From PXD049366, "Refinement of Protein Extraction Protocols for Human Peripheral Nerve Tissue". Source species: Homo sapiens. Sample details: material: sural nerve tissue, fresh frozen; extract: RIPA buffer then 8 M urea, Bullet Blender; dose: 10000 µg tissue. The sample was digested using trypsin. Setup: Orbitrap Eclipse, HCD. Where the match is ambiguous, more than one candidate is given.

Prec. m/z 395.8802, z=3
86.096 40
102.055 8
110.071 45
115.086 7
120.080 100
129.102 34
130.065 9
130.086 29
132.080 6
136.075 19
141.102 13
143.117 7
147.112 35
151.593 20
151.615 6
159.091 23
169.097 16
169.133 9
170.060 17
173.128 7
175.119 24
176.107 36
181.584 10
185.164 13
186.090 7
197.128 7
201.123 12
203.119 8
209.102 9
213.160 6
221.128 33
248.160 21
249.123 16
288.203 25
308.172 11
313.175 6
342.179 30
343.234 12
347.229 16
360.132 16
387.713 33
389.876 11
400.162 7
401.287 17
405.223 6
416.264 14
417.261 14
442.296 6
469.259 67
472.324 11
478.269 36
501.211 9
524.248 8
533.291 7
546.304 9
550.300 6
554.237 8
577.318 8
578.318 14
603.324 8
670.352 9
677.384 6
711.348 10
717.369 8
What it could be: {"FTPAVHASLDK": "65%"}
Measured neutral mass: 1184.619 Da
Fragment matches:
imm. L/I 86.10
imm. H 110.07
imm. F 120.08
y1-H2O 129.10
y1-NH3 130.09
y1 147.11
a2 221.13
b2 249.12
internal AVH 308.17
y9 3+ 313.18
prec-H2O 3+ 389.88
internal PAVH 405.22
y9 2+ 469.26
y5 533.29
y6 670.35